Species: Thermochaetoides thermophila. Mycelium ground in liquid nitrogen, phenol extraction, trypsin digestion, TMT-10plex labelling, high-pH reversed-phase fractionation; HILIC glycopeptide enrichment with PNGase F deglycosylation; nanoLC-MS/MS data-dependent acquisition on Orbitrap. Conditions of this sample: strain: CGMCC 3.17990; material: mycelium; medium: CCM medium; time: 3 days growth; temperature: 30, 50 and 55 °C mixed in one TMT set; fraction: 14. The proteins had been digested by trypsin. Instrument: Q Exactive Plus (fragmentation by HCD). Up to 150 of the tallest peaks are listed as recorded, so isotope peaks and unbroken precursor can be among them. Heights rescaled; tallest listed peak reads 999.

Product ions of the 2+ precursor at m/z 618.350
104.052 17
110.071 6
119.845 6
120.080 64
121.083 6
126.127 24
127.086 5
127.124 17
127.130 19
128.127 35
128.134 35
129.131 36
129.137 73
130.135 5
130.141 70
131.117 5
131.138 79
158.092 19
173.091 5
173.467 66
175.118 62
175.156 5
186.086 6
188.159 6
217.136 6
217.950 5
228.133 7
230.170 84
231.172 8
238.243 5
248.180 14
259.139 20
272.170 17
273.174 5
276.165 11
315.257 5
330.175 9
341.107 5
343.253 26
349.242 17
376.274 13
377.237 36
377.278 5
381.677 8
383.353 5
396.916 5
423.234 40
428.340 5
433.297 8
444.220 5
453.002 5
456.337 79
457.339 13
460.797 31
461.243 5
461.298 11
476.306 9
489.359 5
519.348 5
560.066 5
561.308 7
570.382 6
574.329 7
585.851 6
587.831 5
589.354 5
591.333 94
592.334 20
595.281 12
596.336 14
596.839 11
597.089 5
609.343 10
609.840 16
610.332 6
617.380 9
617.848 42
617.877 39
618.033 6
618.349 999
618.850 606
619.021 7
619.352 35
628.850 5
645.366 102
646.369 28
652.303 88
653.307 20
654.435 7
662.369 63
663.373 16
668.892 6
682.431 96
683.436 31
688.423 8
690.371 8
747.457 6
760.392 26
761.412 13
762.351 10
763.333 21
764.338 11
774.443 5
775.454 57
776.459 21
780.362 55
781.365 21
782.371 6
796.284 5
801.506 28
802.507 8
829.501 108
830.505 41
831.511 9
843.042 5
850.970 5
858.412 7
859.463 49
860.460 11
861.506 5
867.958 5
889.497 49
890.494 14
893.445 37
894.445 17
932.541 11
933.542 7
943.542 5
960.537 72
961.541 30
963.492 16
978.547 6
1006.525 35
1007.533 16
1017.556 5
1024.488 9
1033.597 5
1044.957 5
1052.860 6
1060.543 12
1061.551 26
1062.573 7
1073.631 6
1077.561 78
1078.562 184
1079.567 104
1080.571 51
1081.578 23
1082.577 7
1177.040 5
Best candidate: [+229.1629]-FVDALNATR
How sure: 99%
Calculated monoisotopic mass: 1234.6873 Da
Share of listed intensity explained: 61%
Bonds covered: 8 of 8
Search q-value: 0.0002
Taxon: Chaetomium thermophilum
Observed mass: 1234.685 Da
Ion assignments: y1+ at 175.118, y2+ at 276.165, y4+ at 461.243, y5+ at 574.329, y6+ at 645.366, y7+ at 760.392, y8+ at 859.463, b1+ at 377.237, b2+ at 476.306, b3+ at 591.333, b4+ at 662.369, b5+ at 775.454, b6+ at 889.497, b7+ at 960.537, y1-NH3+ at 158.092, y2-NH3+ at 259.139, y3-NH3+ at 330.175, y4-NH3+ at 444.220, a1+ at 349.242, a5+ at 747.457, a6+ at 861.506, a7+ at 932.541, precursor-H2O++ at 609.343, precursor-NH3++ at 609.840, precursor++ at 618.349, imm F at 120.080, whole tag at 230.170, reporter ion at 126.127, reporter ion at 127.124, reporter ion at 127.130, reporter ion at 128.127, reporter ion at 128.134, reporter ion at 129.131, reporter ion at 129.137, reporter ion at 130.135, reporter ion at 130.141, reporter ion at 131.138, imm F 13C at 121.083, whole tag 13C at 231.172, b3+ 13C at 592.334, precursor++ 13C at 618.850, precursor++ 13C2 at 619.352, y6+ 13C at 646.369, b4+ 13C at 663.373, b5+ 13C at 776.459, y8+ 13C at 860.460, b6+ 13C at 890.494, a7+ 13C at 933.542, b7+ 13C at 961.541